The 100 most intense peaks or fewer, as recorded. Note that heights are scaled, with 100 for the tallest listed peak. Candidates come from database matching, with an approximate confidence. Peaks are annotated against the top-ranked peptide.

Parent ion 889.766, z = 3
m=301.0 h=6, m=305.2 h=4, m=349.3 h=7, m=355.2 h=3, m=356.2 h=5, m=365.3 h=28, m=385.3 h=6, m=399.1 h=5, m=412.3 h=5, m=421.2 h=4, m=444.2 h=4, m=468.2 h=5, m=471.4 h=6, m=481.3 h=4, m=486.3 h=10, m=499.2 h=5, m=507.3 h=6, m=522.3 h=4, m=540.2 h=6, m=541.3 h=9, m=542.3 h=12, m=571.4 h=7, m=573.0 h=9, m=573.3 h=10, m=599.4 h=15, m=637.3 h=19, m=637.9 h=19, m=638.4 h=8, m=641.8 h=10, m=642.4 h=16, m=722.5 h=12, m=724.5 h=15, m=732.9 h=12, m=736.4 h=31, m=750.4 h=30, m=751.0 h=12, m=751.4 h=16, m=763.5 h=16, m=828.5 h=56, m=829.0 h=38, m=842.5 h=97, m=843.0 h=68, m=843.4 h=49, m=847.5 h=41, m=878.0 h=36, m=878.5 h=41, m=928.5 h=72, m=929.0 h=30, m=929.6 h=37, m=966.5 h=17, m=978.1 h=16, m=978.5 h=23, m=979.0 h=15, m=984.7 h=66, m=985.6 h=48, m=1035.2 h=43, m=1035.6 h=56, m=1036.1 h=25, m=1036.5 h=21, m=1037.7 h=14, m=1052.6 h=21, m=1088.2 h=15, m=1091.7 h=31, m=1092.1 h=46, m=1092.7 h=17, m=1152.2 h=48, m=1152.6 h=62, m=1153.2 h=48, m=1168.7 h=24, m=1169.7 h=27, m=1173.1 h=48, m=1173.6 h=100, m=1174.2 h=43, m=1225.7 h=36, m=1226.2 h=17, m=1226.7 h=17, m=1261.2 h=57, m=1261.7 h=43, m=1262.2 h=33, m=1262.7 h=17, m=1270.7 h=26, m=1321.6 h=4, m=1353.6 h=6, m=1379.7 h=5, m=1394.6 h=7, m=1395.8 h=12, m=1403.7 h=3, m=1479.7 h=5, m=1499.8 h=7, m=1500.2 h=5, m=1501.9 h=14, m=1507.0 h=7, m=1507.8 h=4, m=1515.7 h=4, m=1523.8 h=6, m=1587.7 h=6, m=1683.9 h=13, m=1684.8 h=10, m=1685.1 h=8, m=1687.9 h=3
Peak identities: 365.3 -> y3 +FAK, 507.3 -> y8^2, 573.0 -> y9^2 +M, 637.3 -> y10^2 +E, 1499.8 -> y12 +PE, 750.4 -> y12^2, 1683.9 -> y14 +PS, 842.5 -> y14^2, 878.0 -> y15^2 +A, 928.5 -> y16^2 +T, 978.1 -> y17^2 +V, 1035.2 -> y18^2 +N, 1091.7 -> y19^2 +L, 1173.1 -> y20^2 +Y, 486.3 -> b4, 599.4 -> b5 +L, 984.7 -> b9, 541.3 -> b10^2 +P, 1168.7 -> b11 +S, 1394.6 -> b13 +PE, 1523.8 -> b14 +E, 1152.2 -> b20^2, 1225.7 -> b21^2 +F, 1261.2 -> b22^2 +A, 305.2 -> b3-H2O, 966.5 -> b9-H2O, 571.4 -> a5, 985.6 -> b9 iso1, 1684.8 -> y14 iso1
Sequences that fit:
1. KGHYLNVTAPSPEEMYERAEFAK, probability 99%
Mods: none | Molecular formula: C119H179N31O37S | Matched intensity: 37% | Bond coverage: 15 of 22 | Species: Acidithiobacillus caldus | Observed mass: 2666.276 Da

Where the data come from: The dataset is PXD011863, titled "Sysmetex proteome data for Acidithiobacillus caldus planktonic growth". The sample comes from Acidithiobacillus caldus. Part of a biomining project studying planktonic and mineral-attached (biofilm) cells of acidophilic bacteria during chalcopyrite bioleaching, alone or in combinations and inoculation orders. This dataset holds proteomes of planktonic Acidithiobacillus caldus cells. Conditions of this sample: material: planktonic cells. Proteins were proteolysed with trypsin. MS instrument: LTQ Orbitrap Elite. Low-resolution MS/MS; allow 0.5 m/z on fragment masses.